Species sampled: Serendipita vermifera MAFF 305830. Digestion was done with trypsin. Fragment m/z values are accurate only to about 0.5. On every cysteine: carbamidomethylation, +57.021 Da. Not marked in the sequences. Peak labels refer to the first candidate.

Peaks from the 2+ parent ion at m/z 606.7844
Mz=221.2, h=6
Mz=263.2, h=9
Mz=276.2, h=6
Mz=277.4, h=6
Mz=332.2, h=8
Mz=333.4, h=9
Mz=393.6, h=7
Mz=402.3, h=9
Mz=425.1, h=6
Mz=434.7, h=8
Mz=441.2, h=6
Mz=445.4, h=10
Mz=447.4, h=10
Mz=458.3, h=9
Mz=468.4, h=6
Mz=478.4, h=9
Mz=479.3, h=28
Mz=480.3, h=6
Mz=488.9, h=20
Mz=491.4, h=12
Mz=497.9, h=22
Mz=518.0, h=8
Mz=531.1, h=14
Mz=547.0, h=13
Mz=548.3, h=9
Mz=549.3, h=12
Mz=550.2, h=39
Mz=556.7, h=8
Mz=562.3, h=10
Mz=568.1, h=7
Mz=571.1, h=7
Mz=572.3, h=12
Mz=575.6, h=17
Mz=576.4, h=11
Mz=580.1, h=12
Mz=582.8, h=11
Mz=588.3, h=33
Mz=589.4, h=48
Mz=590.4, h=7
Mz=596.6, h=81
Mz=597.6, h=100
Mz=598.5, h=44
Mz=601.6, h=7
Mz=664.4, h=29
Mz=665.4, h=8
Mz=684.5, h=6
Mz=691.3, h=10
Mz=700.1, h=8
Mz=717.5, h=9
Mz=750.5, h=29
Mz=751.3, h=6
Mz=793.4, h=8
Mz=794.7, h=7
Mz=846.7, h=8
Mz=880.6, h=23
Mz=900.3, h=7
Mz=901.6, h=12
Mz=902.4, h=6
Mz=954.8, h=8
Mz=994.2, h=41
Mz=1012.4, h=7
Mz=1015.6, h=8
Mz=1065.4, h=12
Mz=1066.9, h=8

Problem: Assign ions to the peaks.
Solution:
479.3 y4
550.2 y5 +A
664.4 y6 +N
793.4 y7 +E
880.6 y8 +S
994.2 y9 +N
497.9 y9++
1065.4 y10 +A
333.4 b3 +FAN
549.3 b5 +SE
276.2 y2-H2O
402.3 b4-H2O
531.1 b5-H2O
597.6 precursor-H2O++
480.3 y4 isotope
665.4 y6 isotope

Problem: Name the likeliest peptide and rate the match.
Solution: FANSENAGQFK
Posterior probability: 0.99